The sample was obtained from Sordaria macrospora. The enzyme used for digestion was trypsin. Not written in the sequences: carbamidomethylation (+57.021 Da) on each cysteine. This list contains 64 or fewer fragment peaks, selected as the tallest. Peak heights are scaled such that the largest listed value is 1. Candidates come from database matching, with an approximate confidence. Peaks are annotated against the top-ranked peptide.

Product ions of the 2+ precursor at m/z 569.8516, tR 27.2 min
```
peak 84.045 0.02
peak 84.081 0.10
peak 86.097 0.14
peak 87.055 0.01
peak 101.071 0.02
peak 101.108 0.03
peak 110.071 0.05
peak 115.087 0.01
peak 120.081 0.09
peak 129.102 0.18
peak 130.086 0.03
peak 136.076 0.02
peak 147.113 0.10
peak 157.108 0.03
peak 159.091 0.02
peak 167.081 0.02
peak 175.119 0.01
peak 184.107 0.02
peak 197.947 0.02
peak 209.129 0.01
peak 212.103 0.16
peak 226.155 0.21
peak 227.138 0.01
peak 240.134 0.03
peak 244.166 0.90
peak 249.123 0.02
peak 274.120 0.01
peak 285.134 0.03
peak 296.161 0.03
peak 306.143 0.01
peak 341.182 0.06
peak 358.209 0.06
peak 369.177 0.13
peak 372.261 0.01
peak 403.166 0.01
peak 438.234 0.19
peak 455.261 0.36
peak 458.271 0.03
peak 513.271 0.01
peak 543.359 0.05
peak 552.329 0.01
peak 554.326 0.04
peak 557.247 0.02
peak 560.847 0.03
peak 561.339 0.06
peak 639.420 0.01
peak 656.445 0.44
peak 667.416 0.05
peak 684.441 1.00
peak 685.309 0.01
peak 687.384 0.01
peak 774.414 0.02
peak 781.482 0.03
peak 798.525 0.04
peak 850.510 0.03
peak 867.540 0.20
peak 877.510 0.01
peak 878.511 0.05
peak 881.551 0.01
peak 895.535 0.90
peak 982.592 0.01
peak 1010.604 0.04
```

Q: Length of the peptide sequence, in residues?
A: 10 residues in total.

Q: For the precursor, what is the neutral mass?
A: The calculation (m/z − 1.00728) × 2 returns 1137.689 Da.

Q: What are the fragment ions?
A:
y1: 147.11
y2: 244.17
y3: 358.21
y4: 455.26
y8: 881.55
y9: 982.59
b4: 458.27
b6: 684.44
b8: 895.54
y1-H2O: 129.10
y1-NH3: 130.09
y2-H2O: 226.16
y2-NH3: 227.14
y3-NH3: 341.18
y4-NH3: 438.23
b5-NH3: 554.33
b6-NH3: 667.42
b8-NH3: 878.51
a6: 656.45
a8: 867.54
precursor-H2O++: 560.85
precursor-NH3++: 561.34
int. PN-CO: 184.11
int. PN: 212.10
immonium K-NH3: 84.08
immonium L/I: 86.10
immonium N: 87.06
immonium K: 101.11

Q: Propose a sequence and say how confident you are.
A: RTSLLIPNPK, confident, 99%

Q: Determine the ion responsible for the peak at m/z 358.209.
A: At m/z 358.209 the ion is y3, which denotes the last 3 residues (NPK), charge 1+.

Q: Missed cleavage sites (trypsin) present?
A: 1; cleavage was missed after R1.

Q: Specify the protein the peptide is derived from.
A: Very-long-chain 3-oxoacyl-CoA reductase (SMACR_01146, A0A8S8ZU05), residues 258 to 267.

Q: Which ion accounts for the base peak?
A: Ion: b6. m/z: 684.441. Corresponds to the first 6 residues (RTSLLI), charge 1+.